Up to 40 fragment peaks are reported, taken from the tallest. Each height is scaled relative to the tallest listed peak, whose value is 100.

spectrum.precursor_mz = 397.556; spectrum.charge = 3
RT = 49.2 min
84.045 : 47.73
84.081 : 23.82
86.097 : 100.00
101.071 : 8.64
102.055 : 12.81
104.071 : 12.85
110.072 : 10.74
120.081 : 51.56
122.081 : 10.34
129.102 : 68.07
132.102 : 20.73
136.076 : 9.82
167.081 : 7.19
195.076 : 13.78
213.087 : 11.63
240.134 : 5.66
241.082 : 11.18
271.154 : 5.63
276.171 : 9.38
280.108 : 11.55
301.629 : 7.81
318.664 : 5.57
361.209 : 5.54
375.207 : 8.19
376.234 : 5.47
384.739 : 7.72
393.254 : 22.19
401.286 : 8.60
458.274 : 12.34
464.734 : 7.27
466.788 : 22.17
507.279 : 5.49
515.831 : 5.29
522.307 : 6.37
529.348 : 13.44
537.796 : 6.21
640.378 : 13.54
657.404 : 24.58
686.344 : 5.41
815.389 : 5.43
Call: EEFKQQRLL
Chance of being right: 99%
Other possibilities: none found
Modifications: none; Formula: C53H87N15O16; Share of listed intensity explained: 65%; Bonds covered: 6 of 8; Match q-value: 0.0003; Protein match: Spatacsin (SPG11, Q96JI7); Residues: 2365-2373; Protein's organism: Homo sapiens
Peaks accounted for: Imm-E-H2O at 84.045, Imm-K-NH3 at 84.081, Imm-L/I at 86.097, Imm-Q at 101.071, a1 at 102.055, Imm-F at 120.081, y1 at 132.102, b2-H2O at 241.082, int FK at 276.171, y6-NH3++ at 384.739, y6++ at 393.254, y3 at 401.286, y7-NH3++ at 458.274, b7-H2O++ at 464.734, y7++ at 466.788, y8-H2O++ at 522.307, y4 at 529.348, y5-NH3 at 640.378, y5 at 657.404

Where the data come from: The sample under study is from Homo sapiens. The sample: strain: HMy2.C1R transfected with HLA-B*40:02; material: B lymphoblastoid cells; extract: HLA class I-bound peptides (W6/32 immunoaffinity, acid elution). Digestion enzyme: none used. Fragment spectra were generated by HCD and measured on Q Exactive.